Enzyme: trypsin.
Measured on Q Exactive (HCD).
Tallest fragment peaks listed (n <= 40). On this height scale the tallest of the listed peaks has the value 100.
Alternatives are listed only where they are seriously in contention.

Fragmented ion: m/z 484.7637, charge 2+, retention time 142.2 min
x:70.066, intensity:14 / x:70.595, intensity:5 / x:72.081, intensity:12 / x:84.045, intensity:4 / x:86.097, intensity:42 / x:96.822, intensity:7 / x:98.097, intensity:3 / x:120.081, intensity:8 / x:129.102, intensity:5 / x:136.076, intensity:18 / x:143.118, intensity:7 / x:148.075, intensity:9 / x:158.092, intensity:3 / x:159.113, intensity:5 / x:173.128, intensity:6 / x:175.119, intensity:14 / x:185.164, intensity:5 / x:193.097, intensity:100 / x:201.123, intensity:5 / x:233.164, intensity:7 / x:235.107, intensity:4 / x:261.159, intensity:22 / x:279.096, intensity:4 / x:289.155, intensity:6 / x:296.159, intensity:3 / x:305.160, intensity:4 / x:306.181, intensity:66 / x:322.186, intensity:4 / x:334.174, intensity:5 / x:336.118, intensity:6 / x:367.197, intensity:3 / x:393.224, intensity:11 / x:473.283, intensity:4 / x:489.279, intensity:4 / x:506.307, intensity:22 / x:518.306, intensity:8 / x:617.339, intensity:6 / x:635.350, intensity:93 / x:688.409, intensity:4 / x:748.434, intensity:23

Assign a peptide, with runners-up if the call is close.
(cam)-YIELAFR
Est. probability: 0.85

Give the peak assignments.
193.097 a1 | 635.350 y5 | 306.181 a2 | 86.097 immonium L/I | 748.434 y6 | 506.307 y4 | 136.076 immonium Y | 175.119 y1 | 393.224 y3 | 120.081 immonium F | 617.339 y5-H2O | 334.174 b2 | 322.186 y2 | 84.045 immonium E-H2O | 305.160 y2-NH3 | 489.279 y4-NH3 | 158.092 y1-NH3

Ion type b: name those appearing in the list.
b2.

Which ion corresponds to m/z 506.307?
That's y4 at m/z 506.307, in other words the last 4 residues (LAFR), charge 1+.

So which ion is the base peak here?
m/z 193.097 represents a1, namely the first residue (Y), charge 1+, minus CO.